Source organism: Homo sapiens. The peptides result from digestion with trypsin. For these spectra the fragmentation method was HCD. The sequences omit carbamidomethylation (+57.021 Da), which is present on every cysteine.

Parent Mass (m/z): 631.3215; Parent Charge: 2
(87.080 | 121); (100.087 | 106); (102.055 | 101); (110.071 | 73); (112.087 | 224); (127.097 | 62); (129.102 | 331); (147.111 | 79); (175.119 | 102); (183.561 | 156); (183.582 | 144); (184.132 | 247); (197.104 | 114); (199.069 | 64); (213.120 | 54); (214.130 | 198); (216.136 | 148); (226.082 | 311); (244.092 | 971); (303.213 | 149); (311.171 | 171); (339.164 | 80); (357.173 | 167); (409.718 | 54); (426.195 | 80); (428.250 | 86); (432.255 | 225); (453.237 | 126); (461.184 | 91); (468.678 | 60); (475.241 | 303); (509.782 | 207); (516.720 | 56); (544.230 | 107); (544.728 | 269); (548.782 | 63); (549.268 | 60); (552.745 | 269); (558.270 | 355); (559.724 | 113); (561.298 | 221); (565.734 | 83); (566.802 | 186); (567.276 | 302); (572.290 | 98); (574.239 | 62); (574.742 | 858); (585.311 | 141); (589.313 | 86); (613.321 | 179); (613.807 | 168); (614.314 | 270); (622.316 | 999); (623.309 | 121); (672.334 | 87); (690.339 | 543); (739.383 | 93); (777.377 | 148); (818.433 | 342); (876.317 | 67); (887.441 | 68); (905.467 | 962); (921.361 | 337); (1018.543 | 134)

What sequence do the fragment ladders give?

Converting the precursor at m/z 631.3215 (2+) to neutral mass gives 1260.628 Da.

Starting from water plus a proton (19.018), the y series reads from the C-terminus:
y1 147.111: +128.093 = K
y2 303.213: +156.102 = R
y3 432.255: +129.042 = E
y4 561.298: +129.043 = E
y5 690.339: +129.041 = E
y6 818.433: +128.094 = K
y7 905.467: +87.034 = S
y8 1018.543: +113.076 = L/I
Intact peptide (MH+) less the final y ion: 243.09 = a gap consistent with D + Q, or E + N, or G + W

From the N-terminus, the b series, with one proton (1.007) as its origin:
b2 244.092: +243.085 = a gap consistent with D + Q, or E + N, or G + W
b3 357.173: +113.081 = L/I

So far the sequence reads <gap 243.085>LSKEEERK, with masses in place of the unread parts. I and L are not distinguished.

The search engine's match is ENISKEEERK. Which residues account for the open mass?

- EN: calculated 243.086, observed 243.085
Total: 1260.631 Da calculated, 1260.628 Da from the precursor.

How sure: 99%
Annotated peaks: {"a1": 102.06, "immonium R-NH3": 112.09, "y1-H2O": 129.10, "y1": 147.11, "int. SK": 216.14, "b2-H2O": 226.08, "b2": 244.09, "y2": 303.21, "b3-H2O": 339.16, "b3": 357.17, "y6 2+": 409.72, "b4-H2O": 426.20, "y3": 432.26, "y7 2+": 453.24, "y8 2+": 509.78, "int. EEER": 544.23, "b9-H2O 2+": 549.27, "b9 2+": 558.27, "y4": 561.30, "y9 2+": 566.80, "precursor-H2O 2+": 622.32, "y5-H2O": 672.33, "y5": 690.34, "y6": 818.43, "y7-H2O": 887.44, "y7": 905.47, "y8": 1018.54}